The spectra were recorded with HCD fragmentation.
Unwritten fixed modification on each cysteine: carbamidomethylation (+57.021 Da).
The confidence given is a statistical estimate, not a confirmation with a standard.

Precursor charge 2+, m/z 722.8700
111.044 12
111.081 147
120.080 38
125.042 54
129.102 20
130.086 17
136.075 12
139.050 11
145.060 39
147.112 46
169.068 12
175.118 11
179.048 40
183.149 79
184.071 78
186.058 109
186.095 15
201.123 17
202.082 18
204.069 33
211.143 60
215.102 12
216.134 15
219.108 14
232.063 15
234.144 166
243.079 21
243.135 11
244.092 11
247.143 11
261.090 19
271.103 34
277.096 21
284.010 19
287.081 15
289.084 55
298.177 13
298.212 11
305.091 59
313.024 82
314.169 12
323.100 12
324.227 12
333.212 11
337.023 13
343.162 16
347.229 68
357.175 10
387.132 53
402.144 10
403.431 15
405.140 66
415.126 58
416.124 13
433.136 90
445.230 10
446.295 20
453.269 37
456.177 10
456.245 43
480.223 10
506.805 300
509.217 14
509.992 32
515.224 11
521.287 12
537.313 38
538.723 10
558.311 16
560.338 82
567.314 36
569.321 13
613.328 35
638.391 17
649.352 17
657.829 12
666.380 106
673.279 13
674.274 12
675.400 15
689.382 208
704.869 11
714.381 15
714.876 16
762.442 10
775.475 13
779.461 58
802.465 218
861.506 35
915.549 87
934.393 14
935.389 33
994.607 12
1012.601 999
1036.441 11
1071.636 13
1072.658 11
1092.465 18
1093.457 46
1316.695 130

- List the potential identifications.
  AGSGCPLLENVISK (90%)

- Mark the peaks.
  129.10 y1-H2O, 130.09 y1-NH3, 145.06 GS internal, 147.11 y1, 183.15 PL-CO internal, 184.07 GSG-H2O internal, 201.12 IS internal, 202.08 GSG internal, 211.14 PL internal, 216.13 y2-H2O, 234.14 y2, 243.14 LE internal, 244.09 EN internal, 287.08 SGC-H2O internal, 305.09 SGC internal, 324.23 PLL internal, 343.16 ENV internal, 347.23 y3, 357.18 LEN internal, 402.14 SGCP internal, 446.30 y4, 453.27 PLLE internal, 456.25 LENV internal, 506.81 y9(2+), 560.34 y5, 567.31 PLLEN internal, 666.38 PLLENV internal, 689.38 y6, 802.47 y7, 915.55 y8, 1012.60 y9, 1316.70 y12

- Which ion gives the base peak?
  Peak at m/z 1012.601, assigned y9: the last 9 residues (PLLENVISK), charge 1+.

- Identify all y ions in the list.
  y1, y2, y3, y4, y5, y6, y7, y8, y9 and y12.

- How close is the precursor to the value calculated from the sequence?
  The calculated m/z equals 722.8769; accordingly, the error equals -9.5 ppm.